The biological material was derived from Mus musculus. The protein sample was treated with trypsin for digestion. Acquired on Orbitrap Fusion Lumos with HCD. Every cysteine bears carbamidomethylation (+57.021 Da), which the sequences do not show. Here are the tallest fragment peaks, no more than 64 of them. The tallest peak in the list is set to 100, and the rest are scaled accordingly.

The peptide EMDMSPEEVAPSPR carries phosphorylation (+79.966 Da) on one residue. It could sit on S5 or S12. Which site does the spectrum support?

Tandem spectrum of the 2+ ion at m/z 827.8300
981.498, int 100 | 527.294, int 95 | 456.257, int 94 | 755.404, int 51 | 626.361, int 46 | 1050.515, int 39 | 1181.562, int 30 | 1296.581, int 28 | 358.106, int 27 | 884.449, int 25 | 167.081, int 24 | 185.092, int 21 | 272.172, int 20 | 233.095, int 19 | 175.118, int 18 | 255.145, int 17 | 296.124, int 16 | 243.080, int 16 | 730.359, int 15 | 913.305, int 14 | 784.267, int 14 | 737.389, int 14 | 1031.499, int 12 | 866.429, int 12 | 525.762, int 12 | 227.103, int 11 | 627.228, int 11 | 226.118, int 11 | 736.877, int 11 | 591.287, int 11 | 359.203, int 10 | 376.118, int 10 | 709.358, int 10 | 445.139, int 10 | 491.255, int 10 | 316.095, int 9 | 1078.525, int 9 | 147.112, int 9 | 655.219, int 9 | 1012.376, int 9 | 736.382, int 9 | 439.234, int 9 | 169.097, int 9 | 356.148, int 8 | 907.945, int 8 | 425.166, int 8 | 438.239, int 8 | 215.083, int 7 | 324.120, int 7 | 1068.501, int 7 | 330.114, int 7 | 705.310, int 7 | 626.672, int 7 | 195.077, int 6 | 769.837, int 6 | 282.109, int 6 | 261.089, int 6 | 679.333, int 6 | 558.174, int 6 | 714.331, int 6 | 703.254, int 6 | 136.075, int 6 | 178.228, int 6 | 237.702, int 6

S5, not S12, is consistent with y(4) at 456.257, y(5) at 527.294 and y(9) at 981.498. The modification is located at S5, i.e. EMDMS[Phospho]PEEVAPSPR.

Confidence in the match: 99%
Ions assigned: int(PS-H2O) at 167.081; int(AP) at 169.097; y(1) at 175.118; int(PS) at 185.092; int(PE) at 227.103; a(2) at 233.095; b(2)-H2O at 243.080; y(2)-NH3 at 255.145; b(2) at 261.089; y(2) at 272.172; int(PEE) at 356.148; b(3)-H2O at 358.106; y(3) at 359.203; b(3) at 376.118; y(4)-NH3 at 439.234; y(4) at 456.257; y(9)²⁺ at 491.255; y(10)-H3PO4²⁺ at 525.762; y(5) at 527.294; y(11)-H3PO4²⁺ at 591.287; y(6) at 626.361; y(7)-H2O at 737.389; y(7) at 755.404; y(8)-H2O at 866.429; y(8) at 884.449; y(9) at 981.498; y(10)-H3PO4 at 1050.515; y(11)-H3PO4 at 1181.562; y(12)-H3PO4 at 1296.581